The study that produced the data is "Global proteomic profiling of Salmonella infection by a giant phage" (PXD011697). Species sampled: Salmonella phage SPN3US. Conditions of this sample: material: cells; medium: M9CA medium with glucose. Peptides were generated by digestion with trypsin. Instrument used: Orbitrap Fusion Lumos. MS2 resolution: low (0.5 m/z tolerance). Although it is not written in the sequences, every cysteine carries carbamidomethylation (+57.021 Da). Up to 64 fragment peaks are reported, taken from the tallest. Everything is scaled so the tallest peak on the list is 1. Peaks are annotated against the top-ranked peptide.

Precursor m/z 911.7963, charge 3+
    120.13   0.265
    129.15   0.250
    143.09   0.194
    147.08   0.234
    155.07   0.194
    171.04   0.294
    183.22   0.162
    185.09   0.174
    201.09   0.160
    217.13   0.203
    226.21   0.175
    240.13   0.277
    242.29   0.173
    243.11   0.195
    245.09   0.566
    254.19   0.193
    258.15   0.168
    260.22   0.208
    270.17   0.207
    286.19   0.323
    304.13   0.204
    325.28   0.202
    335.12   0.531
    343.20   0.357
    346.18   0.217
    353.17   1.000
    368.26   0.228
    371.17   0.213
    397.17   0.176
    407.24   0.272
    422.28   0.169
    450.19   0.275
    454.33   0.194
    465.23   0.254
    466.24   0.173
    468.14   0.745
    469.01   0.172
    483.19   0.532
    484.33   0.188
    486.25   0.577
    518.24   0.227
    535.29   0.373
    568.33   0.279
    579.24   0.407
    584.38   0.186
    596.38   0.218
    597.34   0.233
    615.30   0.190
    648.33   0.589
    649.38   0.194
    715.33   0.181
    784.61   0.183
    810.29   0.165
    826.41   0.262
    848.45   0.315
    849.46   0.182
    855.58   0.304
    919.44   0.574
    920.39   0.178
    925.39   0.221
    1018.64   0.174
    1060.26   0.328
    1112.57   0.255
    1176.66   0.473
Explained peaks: F immonium 120.13 | y1 147.08 | a2 155.07 | b2 183.22 | y2 260.22 | b3 270.17 | a4 343.20 | b4-H2O 353.17 | b4 371.17 | y3 407.24 | b5-H2O 468.14 | b5-H2O M+1 469.01 | b5 486.25 | y4-NH3 518.24 | y4 535.29 | b6 615.30 | y5 648.33 | y5 M+1 649.38 | y7 848.45 | y7 M+1 849.46 | y8 919.44 | y8 M+1 920.39 | y9 1018.64 | y20++ 1060.26 | y11 1176.66
Peptide call: [-18.0106]-EASTDEPGVNDLFTVGTVASILQM[+15.9949]LK
Posterior probability: 0.70
Neutral mass: 2732.367 Da